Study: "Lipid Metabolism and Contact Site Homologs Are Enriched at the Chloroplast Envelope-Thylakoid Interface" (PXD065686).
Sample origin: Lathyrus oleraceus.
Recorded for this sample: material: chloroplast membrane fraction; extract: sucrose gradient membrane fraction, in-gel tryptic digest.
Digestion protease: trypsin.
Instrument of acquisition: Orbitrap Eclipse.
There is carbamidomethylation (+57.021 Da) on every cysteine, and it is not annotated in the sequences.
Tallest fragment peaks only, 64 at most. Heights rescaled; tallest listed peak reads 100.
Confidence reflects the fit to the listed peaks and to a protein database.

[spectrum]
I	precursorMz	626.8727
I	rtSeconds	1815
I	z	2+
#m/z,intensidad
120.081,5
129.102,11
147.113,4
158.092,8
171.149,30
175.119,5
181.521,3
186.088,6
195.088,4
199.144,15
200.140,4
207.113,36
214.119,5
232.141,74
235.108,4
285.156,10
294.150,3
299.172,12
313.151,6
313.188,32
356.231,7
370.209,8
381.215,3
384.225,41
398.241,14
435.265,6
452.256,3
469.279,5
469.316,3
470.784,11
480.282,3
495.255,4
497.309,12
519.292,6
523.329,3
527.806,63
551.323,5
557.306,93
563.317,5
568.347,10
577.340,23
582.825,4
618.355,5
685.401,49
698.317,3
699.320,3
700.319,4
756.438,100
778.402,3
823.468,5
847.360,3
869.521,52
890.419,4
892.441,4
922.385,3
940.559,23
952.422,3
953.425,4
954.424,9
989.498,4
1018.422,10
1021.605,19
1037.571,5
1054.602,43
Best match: VVNALAKPIDGR 0.99
Modified residues: none
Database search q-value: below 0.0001
Residues whose order the peaks leave open: P8-D10
Explained peaks: 158.092: y1-NH3+, 171.149: a2+, 175.119: y1+, 186.088: int(NA), 199.144: b2+, 200.140: int(AK), 214.119: int(VN), 232.141: y2+, 285.156: int(VNA), 299.172: int(NAL), 313.188: b3+, 356.231: a4+, 370.209: y7-NH3++, 384.225: b4+, 398.241: int(VNAL), 435.265: y8++, 469.316: a5+, 470.784: y9++, 480.282: b5-NH3+, 497.309: b5+, 519.292: y10-NH3++, 527.806: y10++, 551.323: b6-NH3+, 557.306: y5+, 568.347: b6+, 577.340: y11++, 618.355: p-NH3++, 685.401: y6+, 756.438: y7+, 869.521: y8+, 940.559: y9+, 1021.605: b10+, 1037.571: y10-NH3+, 1054.602: y10+